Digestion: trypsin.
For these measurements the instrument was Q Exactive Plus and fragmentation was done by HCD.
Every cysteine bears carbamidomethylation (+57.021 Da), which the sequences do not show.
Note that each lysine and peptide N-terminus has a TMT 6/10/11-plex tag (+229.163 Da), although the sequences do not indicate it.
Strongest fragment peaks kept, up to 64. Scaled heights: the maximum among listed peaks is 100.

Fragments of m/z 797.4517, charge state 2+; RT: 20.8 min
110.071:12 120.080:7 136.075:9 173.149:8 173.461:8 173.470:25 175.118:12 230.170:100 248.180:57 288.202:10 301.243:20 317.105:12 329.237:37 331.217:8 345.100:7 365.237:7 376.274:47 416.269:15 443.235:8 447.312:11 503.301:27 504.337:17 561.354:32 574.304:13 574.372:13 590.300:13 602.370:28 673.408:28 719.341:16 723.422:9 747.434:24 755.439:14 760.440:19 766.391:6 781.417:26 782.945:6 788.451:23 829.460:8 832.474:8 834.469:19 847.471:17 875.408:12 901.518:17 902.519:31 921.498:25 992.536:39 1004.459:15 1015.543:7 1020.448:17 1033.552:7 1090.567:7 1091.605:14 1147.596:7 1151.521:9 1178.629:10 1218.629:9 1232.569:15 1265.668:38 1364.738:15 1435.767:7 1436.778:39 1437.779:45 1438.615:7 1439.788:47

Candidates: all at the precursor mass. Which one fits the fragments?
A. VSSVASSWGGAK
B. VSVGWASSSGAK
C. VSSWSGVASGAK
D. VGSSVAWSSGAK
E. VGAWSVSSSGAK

It's A: VSSVASSWGGAK. The matched b and y ions number 22 for A, 11 for B, 12 for C, 8 for D and 9 for E.

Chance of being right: 99%
Labelled peaks:
ion	m/z
whole tag	230.170
y1	376.274
y8	992.536
y11	1265.668
b1	329.237
y4	561.354
b5	673.408
b4	602.370
b3	503.301
y7	921.498
y5	747.434
p-H2O^2+	788.451
a1	301.243
b6	760.440
y6	834.469
b7	847.471
y3	504.337
b2	416.269
y9	1091.605
a4	574.372
y2	447.312
y10	1178.629
b11	1218.629
b7-H2O	829.460
b8	1033.552
b9	1090.567
b8-H2O	1015.543
b10	1147.596